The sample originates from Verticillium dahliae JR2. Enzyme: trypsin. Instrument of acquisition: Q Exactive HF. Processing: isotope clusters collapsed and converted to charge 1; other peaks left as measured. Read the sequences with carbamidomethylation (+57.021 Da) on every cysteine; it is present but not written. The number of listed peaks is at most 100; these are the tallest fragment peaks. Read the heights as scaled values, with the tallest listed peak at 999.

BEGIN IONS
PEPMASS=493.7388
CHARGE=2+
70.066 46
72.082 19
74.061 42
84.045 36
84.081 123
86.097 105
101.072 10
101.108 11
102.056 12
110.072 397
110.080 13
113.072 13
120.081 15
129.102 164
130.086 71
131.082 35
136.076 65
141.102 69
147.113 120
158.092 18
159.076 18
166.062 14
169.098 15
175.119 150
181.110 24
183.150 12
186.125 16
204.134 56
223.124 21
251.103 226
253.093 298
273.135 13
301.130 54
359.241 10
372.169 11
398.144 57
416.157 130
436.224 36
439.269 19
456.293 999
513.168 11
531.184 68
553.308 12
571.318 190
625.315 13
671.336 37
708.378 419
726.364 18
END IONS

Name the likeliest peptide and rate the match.
DYHDPALR, near certain

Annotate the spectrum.
456.293 = y4; 708.378 = y6; 110.072 = imm H; 253.093 = internal HD; 251.103 = a2; 571.318 = y5; 175.119 = y1; 416.157 = b3; 86.097 = imm L/I; 141.102 = internal PA-CO; 531.184 = b4; 136.076 = imm Y; 398.144 = b3-H2O; 301.130 = internal YH; 70.066 = imm P; 436.224 = y7 2+; 439.269 = y4-NH3; 158.092 = y1-NH3; 169.098 = internal PA; 273.135 = internal YH-CO; 553.308 = y5-H2O; 513.168 = b4-H2O; 359.241 = y3

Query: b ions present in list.
b3 and b4.